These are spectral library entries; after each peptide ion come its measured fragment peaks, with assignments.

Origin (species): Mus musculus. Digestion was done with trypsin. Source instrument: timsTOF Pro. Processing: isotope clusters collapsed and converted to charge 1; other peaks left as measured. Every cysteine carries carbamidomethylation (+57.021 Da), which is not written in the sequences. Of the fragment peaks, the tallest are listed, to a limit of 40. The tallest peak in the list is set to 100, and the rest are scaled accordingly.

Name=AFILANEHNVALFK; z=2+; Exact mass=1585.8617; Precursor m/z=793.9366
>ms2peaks
214.084|3
219.111|4 <b2>
294.179|6 <y2>
332.194|12 <b3>
403.233|4
407.264|2 <y3>
445.277|5 <b4>
478.302|3 <y4>
551.262|3
577.369|3 <y5>
664.340|3
665.307|4
676.366|3 <y12-NH3^2+>
691.413|7 <y6>
706.403|2
737.334|4
740.665|3
761.411|6
778.382|3
807.995|4
815.438|3
828.471|5 <y7>
849.425|6
909.355|4
957.511|5 <y8>
959.518|4
1010.498|3 <b9>
1071.557|13 <y9>
1081.588|5
1142.591|17 <y10>
1180.612|5 <b11>
1183.590|3
1222.603|4
1237.662|5 <y11-H2O>
1255.674|20 <y11>
1368.761|18 <y12>
1569.843|18
1586.864|100 <precursor>
1590.836|10
1870.504|4
Reliability: very high

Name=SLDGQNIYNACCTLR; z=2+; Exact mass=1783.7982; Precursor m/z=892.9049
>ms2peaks
415.154|3 <int. DGQN>
483.220|3 <b5-H2O>
501.236|3
518.128|3
528.236|4
549.280|9 <y4>
570.248|3
589.777|3
597.260|3 <b6-H2O>
598.250|9 <b6-NH3>
615.269|9 <b6>
623.164|3
701.370|3
709.310|7 <y5>
710.347|7 <b7-H2O>
711.327|16 <b7-NH3>
728.356|23 <b7>
757.336|3
772.354|5
780.348|15 <y6>
807.391|3
863.427|4
876.382|4 <y7-H2O>
885.888|4
888.810|3
894.891|6
898.481|3
1057.453|32 <y8>
1170.537|12 <y9>
1178.541|3
1284.578|4 <y10>
1567.650|5 <y13-NH3>
1584.685|10 <y13>
1690.731|3
1765.168|4
1767.780|28
1782.870|23
1784.805|100 <precursor>
1786.589|6
1788.910|9
Reliability: very high

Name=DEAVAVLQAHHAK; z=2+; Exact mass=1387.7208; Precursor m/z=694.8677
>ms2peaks
209.103|3 <int. AH>
217.081|5 <a2>
245.076|24 <b2>
313.222|3
316.113|28 <b3>
355.207|14 <y3>
387.152|3
387.187|6
452.257|3 <y8^2+>
458.221|4 <a5>
486.219|28 <b5>
487.784|3 <y9^2+>
488.280|4
492.268|9 <y4>
528.267|3
545.264|4
549.315|4
563.302|18 <y5>
585.286|19 <b6>
592.359|4
670.845|3
674.342|13 <y6-NH3>
678.738|3
691.362|34 <y6>
729.408|3
757.409|9
804.447|58 <y7>
828.443|5
829.353|14
846.462|3
903.516|54 <y8>
956.536|4
974.552|69 <y9>
1034.518|7 <b10>
1073.619|14 <y10>
1144.657|15 <y11>
1172.597|7
1344.704|5
1370.719|15
1388.724|100 <precursor>
Reliability: very high